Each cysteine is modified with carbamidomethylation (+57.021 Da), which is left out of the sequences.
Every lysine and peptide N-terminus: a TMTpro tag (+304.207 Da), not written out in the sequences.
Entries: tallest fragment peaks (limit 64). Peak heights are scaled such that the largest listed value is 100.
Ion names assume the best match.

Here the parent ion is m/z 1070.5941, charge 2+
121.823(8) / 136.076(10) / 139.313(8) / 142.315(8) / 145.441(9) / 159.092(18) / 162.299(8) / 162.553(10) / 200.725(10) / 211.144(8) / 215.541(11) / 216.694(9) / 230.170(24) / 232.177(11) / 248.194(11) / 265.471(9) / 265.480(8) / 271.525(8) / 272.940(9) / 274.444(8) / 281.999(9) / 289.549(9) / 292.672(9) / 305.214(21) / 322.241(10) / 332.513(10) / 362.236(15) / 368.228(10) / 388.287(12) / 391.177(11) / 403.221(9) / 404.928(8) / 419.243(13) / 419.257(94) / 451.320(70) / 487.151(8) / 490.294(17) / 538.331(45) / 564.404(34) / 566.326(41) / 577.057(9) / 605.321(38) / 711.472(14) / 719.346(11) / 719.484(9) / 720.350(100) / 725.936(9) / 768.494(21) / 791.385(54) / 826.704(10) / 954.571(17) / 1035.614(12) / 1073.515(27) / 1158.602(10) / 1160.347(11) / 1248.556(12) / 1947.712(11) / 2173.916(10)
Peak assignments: 451.32 y(1), 564.40 y(2), 711.47 y(3), 768.49 y(4), 954.57 y(5), 362.24 b(1), 490.29 b(2), 605.32 b(3), 720.35 b(4), 791.39 b(5), 1073.52 b(9), 391.18 int(WGF), 159.09 Imm-W, 305.21 whole tag
Matches:
  GQDDAPAGGIWGFIK, probability 0.99
Mods: only the fixed ones
Precursor mass error: +5.9 ppm
Share of listed intensity explained: 44%
Bonds covered: 11 of 14
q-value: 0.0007
Organism: Rattus norvegicus
Observed mass: 2139.174 Da

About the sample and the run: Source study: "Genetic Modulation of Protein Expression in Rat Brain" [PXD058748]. Material from Rattus norvegicus was analysed. The sample: material: whole brain. The digestion used trypsin. How were the spectra acquired? On Orbitrap Fusion, using HCD.